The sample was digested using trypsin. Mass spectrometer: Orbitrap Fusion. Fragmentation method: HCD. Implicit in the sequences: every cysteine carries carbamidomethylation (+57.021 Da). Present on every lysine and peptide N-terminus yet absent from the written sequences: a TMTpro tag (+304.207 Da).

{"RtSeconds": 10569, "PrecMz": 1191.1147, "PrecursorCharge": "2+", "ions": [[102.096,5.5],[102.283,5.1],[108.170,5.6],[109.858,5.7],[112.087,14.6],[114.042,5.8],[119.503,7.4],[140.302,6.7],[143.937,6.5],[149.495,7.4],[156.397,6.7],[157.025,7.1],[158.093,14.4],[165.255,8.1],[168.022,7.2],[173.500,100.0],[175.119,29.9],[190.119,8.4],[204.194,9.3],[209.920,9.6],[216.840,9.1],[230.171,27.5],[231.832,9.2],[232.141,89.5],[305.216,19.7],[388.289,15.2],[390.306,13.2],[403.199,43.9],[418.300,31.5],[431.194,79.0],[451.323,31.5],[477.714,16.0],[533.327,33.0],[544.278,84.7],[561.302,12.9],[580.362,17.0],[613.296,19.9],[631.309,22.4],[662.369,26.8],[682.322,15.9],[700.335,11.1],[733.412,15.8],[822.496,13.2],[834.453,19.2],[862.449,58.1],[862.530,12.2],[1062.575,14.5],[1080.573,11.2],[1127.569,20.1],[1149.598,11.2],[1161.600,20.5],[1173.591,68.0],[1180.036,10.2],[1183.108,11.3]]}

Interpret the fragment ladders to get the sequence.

Charge 2+ and m/z 1191.1147 put the neutral mass of the precursor at 2380.215 Da.

y series | from C-terminus | start H2O + H+ (19.018):
y1 451.323: +432.305 = K(+304.21)
y2 580.362: +129.039 = E
y4 822.496: +242.134 = perhaps E + L/I (order unknown)
y6 1080.573: +258.077 = tentatively E + E
Remaining mass between the last y ion and MH+: 1300.65 = a gap (residues unknown)

The b series goes from the N-terminus, and its starting value is a proton (1.007):
b1 418.300: +417.293 = L/I with the terminal +304.21
b2 533.327: +115.027 = D
b3 662.369: +129.042 = E
b4 733.412: +71.043 = A
b5 862.449: +129.037 = E

The complement of y 1080.573 lies 439.21 from b 862.449: a gap (residues unknown)

These singly charged ions give only part of the sequence: LDEAE[439.21][258.077][242.134]EK. L stands for leucine or isoleucine, which have the same mass.

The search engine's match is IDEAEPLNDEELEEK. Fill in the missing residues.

PLND weighs 439.207, for the gap of 439.21.
EE weighs 258.085, for the gap of 258.077.
LE weighs 242.127, for the gap of 242.134.
The whole peptide comes to 2380.214 Da, against 2380.215 measured.

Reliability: confident, 99%
Ion assignments: 305.22 = whole tag | 390.31 = a(1) | 418.30 = b(1) | 451.32 = y(1) | 533.33 = b(2) | 580.36 = y(2) | 662.37 = b(3) | 733.41 = b(4) | 822.50 = y(4) | 834.45 = a(5) | 862.45 = b(5) | 1062.58 = y(6)-H2O | 1080.57 = y(6)